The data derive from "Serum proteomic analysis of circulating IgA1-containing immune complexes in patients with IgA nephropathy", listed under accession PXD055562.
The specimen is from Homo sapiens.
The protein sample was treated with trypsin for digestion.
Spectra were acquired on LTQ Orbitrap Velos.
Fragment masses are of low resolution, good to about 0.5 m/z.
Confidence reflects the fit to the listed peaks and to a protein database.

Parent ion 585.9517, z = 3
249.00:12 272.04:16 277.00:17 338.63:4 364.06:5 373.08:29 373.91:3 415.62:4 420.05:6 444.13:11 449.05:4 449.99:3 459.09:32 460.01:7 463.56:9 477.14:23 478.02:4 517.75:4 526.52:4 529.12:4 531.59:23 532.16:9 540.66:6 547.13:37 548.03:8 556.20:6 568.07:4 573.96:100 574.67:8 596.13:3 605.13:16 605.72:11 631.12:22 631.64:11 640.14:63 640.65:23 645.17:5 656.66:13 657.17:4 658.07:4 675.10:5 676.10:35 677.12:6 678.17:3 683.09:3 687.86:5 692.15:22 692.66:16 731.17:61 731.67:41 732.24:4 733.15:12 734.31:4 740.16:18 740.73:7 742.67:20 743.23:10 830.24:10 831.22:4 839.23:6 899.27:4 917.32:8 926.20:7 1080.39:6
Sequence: DSAVAAPVLGAEQSSPEGA
Confidence in the match: weak, 60%
Alternatives: none found
Neutral mass: 1754.833 Da
Peak identities:
- 547.13: y6
- 675.10: y7
- 444.13: b5
- 477.14: b11^2
- 605.13: b13^2
- 692.15: b15^2
- 529.12: y6-18
- 657.17: y7-18
- 532.16: b12-18^2
- 640.14: b14-18^2
- 731.67: b16-18^2
- 373.08: y4 or b4
- 548.03: y6 isotope